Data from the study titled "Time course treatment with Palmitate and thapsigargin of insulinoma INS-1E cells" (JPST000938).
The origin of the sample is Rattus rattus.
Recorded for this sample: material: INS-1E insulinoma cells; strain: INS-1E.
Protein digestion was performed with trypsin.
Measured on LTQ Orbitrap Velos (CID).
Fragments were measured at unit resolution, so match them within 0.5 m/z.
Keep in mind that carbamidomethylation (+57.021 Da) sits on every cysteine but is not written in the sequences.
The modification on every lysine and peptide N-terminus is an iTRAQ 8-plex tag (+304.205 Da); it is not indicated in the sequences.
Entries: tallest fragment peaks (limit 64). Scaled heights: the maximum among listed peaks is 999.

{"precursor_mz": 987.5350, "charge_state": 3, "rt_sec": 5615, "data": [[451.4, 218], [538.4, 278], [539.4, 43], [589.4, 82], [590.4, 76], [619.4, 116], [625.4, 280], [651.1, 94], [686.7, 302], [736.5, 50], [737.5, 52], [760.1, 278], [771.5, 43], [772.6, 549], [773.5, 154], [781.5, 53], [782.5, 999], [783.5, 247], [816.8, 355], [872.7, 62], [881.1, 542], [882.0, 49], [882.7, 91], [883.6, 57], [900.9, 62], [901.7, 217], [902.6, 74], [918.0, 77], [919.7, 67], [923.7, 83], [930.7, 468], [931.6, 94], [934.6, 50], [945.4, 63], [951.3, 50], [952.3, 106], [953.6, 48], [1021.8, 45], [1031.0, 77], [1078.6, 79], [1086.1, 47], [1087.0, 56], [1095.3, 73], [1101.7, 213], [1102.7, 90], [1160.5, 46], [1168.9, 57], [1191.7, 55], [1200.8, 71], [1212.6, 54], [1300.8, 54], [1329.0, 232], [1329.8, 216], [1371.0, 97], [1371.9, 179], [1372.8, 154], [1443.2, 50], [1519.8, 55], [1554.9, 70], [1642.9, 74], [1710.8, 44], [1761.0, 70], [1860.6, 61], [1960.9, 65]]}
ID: GQEYPPPNLAFLEVLSEFSSK
Certainty: 99%
Formula: C123[13C]14H210N30[15N]2O40 | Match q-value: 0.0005 | Observed mass: 2959.583 Da | Residues the ladder does not order: G1-E3, P5-L9, L15-S16
Assigned peaks: {"y1": 451.4, "y2": 538.4, "y2 M+1": 539.4, "b3": 619.4, "y3": 625.4, "b9^2": 651.1, "b10^2": 686.7, "b11^2": 760.1, "y4": 772.6, "y4 M+1": 773.5, "b4": 782.5, "b4 M+1": 783.5, "b12^2": 816.8, "b13^2": 881.1, "y5": 901.7, "y5 M+1": 902.6, "b14^2": 930.7, "b16-H2O^2": 1021.8, "b17-H2O^2": 1086.1, "b17^2": 1095.3, "y7": 1101.7, "y7 M+1": 1102.7, "b18^2": 1168.9, "y8": 1200.8, "b9": 1300.8, "y9": 1329.8, "b10": 1371.9, "b10 M+1": 1372.8, "b13": 1761.0}